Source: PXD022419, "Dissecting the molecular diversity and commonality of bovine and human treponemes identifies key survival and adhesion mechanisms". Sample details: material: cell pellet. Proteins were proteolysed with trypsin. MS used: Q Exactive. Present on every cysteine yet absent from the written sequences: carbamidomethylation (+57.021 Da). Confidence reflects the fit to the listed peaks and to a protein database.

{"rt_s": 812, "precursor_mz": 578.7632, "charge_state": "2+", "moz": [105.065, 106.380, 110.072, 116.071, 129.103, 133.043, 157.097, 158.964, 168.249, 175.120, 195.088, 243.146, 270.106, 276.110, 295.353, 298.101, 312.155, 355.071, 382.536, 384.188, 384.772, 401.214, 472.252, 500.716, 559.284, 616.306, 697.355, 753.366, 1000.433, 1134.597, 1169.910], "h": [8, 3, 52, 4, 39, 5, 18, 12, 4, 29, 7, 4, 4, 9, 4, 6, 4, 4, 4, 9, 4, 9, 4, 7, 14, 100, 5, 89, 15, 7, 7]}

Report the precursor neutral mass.
1155.512 Da, the result of (m/z minus 1.00728) times 2.

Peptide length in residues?
Number of residues: 11.

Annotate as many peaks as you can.
110.072: imm(H); 129.103: a2; 133.043: imm(C(cam)); 157.097: b2; 175.120: y1; 195.088: int. HG; 384.188: y3-17; 401.214: y3; 472.252: y4; 500.716: y9^2+; 559.284: y5; 616.306: y6; 753.366: y7; 1000.433: y9

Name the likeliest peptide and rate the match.
- GVSCHGSAPER (confident)

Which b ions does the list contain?
b2.

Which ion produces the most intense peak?
The peak at m/z 616.306 belongs to y6, i.e. the last 6 residues (GSAPER), charge 1+.

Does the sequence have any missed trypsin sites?
None.